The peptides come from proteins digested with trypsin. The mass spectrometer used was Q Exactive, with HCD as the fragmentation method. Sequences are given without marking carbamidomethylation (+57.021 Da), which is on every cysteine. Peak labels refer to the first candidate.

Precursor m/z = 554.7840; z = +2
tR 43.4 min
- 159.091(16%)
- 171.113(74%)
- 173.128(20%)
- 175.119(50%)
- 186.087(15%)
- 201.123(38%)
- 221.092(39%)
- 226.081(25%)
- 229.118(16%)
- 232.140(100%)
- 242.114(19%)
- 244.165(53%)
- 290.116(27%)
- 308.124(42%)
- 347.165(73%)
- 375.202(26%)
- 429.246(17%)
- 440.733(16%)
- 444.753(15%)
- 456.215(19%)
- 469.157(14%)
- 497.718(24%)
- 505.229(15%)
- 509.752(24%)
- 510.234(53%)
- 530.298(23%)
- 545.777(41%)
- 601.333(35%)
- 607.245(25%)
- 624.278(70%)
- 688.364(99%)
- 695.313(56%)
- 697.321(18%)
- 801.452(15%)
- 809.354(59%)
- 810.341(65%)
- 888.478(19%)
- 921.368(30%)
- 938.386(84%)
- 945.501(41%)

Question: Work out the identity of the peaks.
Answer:
  688.36 y7
  244.17 y2
  308.12 b3
  945.50 y10
  545.78 p-H2O^2
  221.09 b2
  601.33 y6
  290.12 b3-H2O
  530.30 y5
  888.48 y9
  429.25 y4
  801.45 y8

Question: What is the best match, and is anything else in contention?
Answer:
1) YGSLSATGQPK, 0.99

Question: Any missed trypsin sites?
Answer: Missed sites: 0.